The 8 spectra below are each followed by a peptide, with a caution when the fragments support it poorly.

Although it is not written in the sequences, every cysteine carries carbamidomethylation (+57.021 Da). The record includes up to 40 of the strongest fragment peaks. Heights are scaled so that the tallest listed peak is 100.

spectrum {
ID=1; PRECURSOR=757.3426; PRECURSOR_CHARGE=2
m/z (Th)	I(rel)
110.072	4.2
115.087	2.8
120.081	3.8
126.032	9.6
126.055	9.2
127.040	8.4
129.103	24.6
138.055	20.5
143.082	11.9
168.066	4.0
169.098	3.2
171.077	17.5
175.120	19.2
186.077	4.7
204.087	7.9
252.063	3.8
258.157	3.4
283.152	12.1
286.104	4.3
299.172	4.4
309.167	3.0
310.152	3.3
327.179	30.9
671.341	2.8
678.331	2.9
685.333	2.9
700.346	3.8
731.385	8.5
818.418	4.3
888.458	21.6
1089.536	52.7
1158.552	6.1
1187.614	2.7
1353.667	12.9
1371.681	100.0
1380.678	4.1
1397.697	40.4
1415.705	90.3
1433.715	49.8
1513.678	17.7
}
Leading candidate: RTS[Phospho]PSSSPPGSAFR
Certainty: high, 90%
Formula: C60H97N20O24P
Mass error: -1.0 ppm
Intensity explained: 23%
Species: Exaiptasia diaphana
Order taken from the database: R1-T2, P4-S6, P8-F13
Ions assigned: 175.120 is y1; 731.385 is y7; 818.418 is y8; 1089.536 is y11; 258.157 is b2; 1158.552 is y12-H3PO4; 327.179 is b3-H3PO4; 685.333 is b7-H3PO4; 1513.678 is prec; 120.081 is F immonium

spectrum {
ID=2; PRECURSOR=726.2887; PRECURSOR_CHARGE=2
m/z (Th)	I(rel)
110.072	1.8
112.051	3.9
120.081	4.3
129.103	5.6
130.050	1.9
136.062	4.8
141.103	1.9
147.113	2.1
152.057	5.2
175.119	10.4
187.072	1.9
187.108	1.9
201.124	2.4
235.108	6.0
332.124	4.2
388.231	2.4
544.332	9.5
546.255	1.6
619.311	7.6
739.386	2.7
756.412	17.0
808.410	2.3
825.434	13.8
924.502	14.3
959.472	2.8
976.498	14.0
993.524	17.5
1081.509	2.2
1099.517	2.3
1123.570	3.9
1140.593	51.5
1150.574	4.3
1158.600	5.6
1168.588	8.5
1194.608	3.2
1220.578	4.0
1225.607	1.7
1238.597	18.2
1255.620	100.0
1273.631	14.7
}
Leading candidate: DFS[Phospho]VS[Phospho]PDRNVR
Certainty: very high, 99%
Formula: C54H88N18O25P2
Mass error: -1.0 ppm
Intensity explained: 22%
Species: Exaiptasia diaphana
Order taken from the database: D1-S5, P6-D7, N9-V10
Ions assigned: 175.119 is y1; 388.231 is y3; 544.332 is y4; 756.412 is y6; 739.386 is y6-NH3; 825.434 is y7-H3PO4; 924.502 is y8-H3PO4; 546.255 is y9-H3PO4++; 332.124 is b3-H3PO4; 235.108 is a2; 120.081 is F immonium

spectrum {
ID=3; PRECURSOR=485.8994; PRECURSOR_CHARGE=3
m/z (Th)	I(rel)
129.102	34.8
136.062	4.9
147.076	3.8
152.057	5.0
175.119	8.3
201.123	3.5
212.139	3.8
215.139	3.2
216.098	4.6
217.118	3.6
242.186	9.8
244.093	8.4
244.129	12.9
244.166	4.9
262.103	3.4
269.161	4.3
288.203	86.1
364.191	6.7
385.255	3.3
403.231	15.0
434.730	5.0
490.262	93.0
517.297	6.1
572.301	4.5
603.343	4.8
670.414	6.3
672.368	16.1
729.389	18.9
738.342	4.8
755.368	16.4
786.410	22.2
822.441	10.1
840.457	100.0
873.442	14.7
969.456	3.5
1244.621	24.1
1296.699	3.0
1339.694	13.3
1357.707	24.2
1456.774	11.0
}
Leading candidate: LKNESGGS[Phospho]LSDIR
Certainty: very high, 99%
Formula: C56H99N18O25P
Mass error: -0.2 ppm
Intensity explained: 56%
Species: Exaiptasia diaphana
Order taken from the database: L1-K2, N3-S5, G6-S8
Ions assigned: 175.119 is y1; 288.203 is y2; 403.231 is y3; 490.262 is y4; 603.343 is y5; 242.186 is b2; 572.301 is b5; 672.368 is y6-H3PO4; 729.389 is y7-H3PO4; 786.410 is y8-H3PO4; 873.442 is y9-H3PO4; 1244.621 is y12-H3PO4; 755.368 is b8-H3PO4; 434.730 is b9-H3PO4++; 201.123 is int(LS); 216.098 is int(NE-CO); 244.093 is int(NE)

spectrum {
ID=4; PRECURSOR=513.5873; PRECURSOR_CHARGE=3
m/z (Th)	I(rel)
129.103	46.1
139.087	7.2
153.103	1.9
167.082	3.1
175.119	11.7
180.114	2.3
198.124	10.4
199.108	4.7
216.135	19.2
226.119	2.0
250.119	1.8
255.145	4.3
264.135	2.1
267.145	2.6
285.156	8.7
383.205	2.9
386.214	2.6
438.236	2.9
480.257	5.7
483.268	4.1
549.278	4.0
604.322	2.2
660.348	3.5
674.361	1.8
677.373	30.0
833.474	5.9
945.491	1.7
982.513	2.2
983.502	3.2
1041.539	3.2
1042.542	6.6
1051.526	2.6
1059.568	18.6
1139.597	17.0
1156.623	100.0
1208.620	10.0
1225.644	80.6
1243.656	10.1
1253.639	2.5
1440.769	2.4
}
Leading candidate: SKS[Phospho]PPERPPPPNR
Certainty: high, 85%
Other contenders: S[Phospho]KSPPERPPPPNR - very low, 10%
Formula: C63H104N21O22P
Mass error: -0.1 ppm
Intensity explained: 74%
Species: Exaiptasia diaphana
Order taken from the database: S1-K2, P5-E6, P11-N12
Ions assigned under the best match: 175.119 is y1; 386.214 is y3; 483.268 is y4; 677.373 is y6; 833.474 is y7; 1059.568 is y9; 1156.623 is y10; 216.135 is b2; 660.348 is y6-NH3; 945.491 is y8-NH3; 1042.542 is y9-NH3; 1139.597 is y10-NH3; 1225.644 is y11-H3PO4; 198.124 is b2-H2O; 199.108 is b2-NH3; 285.156 is b3-H3PO4; 383.205 is int(PER); 480.257 is int(PPER); 674.361 is int(PPERPP)

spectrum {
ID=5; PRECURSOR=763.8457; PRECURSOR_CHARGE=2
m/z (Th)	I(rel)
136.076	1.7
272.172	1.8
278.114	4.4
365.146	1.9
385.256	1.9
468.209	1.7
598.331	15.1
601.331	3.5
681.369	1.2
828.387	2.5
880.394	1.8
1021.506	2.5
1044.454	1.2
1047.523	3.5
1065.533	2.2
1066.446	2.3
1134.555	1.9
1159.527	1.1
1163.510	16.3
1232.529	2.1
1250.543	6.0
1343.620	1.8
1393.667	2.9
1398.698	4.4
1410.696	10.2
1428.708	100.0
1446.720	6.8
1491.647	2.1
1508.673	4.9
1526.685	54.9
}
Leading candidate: LRGETSS[Phospho]DSELPR
Certainty: low, 40%
Other contenders: LRGETS[Phospho]SDSELPR - very low, 35%; LRGET[Phospho]SSDSELPR - very low, 10%
Species: Exaiptasia diaphana
Ions assigned under the best match: 272.172 is y2; 385.256 is y3; 601.331 is y5; 1159.527 is y11-H3PO4; 828.387 is b8-H3PO4; 1044.454 is b10-H3PO4; 1526.685 is prec

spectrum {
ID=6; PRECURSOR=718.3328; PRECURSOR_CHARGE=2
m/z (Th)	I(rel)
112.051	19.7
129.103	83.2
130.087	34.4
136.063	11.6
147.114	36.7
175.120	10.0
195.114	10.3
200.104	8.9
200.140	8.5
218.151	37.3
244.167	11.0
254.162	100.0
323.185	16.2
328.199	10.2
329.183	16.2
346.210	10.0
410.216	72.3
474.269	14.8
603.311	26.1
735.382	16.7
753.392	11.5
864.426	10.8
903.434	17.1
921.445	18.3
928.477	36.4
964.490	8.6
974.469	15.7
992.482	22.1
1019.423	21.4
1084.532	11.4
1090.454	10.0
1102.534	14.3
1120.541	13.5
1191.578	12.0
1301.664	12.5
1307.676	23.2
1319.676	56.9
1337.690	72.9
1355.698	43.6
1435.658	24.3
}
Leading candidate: RPSS[Phospho]PLDEGAQAK
Certainty: low, 55%
Other contenders: RPS[Phospho]SPLDEGAQAK - low, 45%
Species: Exaiptasia diaphana
Ions assigned under the best match: 147.114 is y1; 218.151 is y2; 346.210 is y3; 474.269 is y5; 603.311 is y6; 928.477 is y9; 254.162 is b2; 1019.423 is b9; 1090.454 is b10; 129.103 is y1-H2O; 130.087 is y1-NH3; 200.140 is y2-H2O; 328.199 is y3-H2O; 329.183 is y3-NH3; 1084.532 is y11-H3PO4; 323.185 is b3-H2O; 410.216 is b4-H3PO4; 735.382 is b7-H3PO4; 864.426 is b8-H3PO4; 921.445 is b9-H3PO4; 992.482 is b10-H3PO4; 1120.541 is b11-H3PO4; 1191.578 is b12-H3PO4; 1435.658 is prec; 200.104 is int(AQ)

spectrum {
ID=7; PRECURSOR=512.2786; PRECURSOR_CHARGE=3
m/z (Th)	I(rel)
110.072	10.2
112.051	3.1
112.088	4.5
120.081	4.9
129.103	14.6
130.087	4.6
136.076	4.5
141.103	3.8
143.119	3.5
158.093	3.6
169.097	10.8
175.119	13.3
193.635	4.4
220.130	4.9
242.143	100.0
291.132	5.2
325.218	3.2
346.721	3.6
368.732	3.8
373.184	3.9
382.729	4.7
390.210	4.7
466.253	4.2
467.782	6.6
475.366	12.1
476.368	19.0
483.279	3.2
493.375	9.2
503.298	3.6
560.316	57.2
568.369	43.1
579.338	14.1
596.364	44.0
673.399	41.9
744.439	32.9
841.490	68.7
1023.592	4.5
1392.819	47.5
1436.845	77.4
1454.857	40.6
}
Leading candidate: RRTS[Phospho]LPALGIQSR
Certainty: high, 90%
Other contenders: RRT[Phospho]SLPALGIQSR - very low, 10%
Formula: C61H112N23O21P
Mass error: -0.1 ppm
Intensity explained: 56%
Species: Exaiptasia diaphana
Order taken from the database: R1-S4, Q11-S12
Ions assigned under the best match: 175.119 is y1; 390.210 is y3; 503.298 is y4; 560.316 is y5; 673.399 is y6; 744.439 is y7; 841.490 is y8; 291.132 is b4++; 158.093 is y1-NH3; 373.184 is y3-NH3; 1023.592 is y10-H3PO4; 483.279 is b4-H3PO4; 242.143 is b4-H3PO4++; 596.364 is b5-H3PO4; 382.729 is b7-H3PO4++; 467.782 is b9-H3PO4++; 141.103 is int(PA-CO); 169.097 is int(PA); 112.088 is R-NH3 immonium

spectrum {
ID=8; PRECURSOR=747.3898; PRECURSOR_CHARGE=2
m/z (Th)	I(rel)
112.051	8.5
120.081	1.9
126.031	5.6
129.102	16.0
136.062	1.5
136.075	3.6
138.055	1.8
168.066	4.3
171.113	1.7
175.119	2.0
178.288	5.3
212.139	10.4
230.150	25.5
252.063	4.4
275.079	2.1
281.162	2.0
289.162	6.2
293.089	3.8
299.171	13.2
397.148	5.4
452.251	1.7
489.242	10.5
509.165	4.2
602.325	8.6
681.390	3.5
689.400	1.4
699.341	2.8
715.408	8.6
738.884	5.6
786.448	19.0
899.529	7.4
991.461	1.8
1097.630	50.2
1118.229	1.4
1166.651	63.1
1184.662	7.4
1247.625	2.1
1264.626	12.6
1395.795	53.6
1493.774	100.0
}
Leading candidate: TKS[Phospho]PTLALIAENR
Certainty: very high, 98%
Formula: C61H109N18O23P
Mass error: -0.0 ppm
Intensity explained: 71%
Species: Exaiptasia diaphana
Order taken from the database: T1-K2, P4-T5, A10-E11
Ions assigned: 175.119 is y1; 289.162 is y2; 489.242 is y4; 602.325 is y5; 715.408 is y6; 786.448 is y7; 899.529 is y8; 1097.630 is y10; 1264.626 is y11; 230.150 is b2; 397.148 is b3; 1166.651 is y11-H3PO4; 212.139 is b2-H2O; 299.171 is b3-H3PO4; 681.390 is b7-H3PO4; 1493.774 is prec

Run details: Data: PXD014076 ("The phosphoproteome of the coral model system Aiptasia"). The analysed material came from Exaiptasia diaphana. Enzymatic digestion was performed using trypsin. Fragment m/z values are singly charged equivalents where a charge could be assigned, and as recorded otherwise.